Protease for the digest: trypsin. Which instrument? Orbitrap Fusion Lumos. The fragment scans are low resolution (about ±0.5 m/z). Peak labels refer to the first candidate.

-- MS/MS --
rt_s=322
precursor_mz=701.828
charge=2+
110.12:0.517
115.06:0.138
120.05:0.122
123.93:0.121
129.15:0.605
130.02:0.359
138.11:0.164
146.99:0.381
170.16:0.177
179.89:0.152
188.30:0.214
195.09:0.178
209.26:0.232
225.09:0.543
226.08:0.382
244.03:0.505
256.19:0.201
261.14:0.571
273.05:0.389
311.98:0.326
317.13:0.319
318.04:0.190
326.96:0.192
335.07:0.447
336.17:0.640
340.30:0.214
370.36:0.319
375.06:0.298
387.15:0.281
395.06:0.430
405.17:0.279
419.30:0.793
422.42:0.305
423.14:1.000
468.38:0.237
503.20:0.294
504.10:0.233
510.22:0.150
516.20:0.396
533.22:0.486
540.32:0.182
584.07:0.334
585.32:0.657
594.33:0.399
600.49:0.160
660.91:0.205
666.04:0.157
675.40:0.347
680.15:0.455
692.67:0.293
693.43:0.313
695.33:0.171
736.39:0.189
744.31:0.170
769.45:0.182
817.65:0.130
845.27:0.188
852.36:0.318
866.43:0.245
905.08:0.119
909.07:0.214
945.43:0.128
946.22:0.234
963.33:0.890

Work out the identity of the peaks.
| m/z | ion |
|---|---|
| 110.12 | immonium H |
| 120.05 | immonium F |
| 146.99 | y1 |
| 261.14 | y2 |
| 335.07 | b3-H2O |
| 419.30 | y4 |
| 423.14 | b4-NH3 |
| 533.22 | y5 |
| 594.33 | y10++ |
| 680.15 | y6 |
| 692.67 | parent-H2O++ |
| 852.36 | b7-H2O |
| 866.43 | y7 |
| 945.43 | y8-H2O |
| 963.33 | y8 |

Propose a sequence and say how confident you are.
QSHSPWFNGTNK [firm, 99%]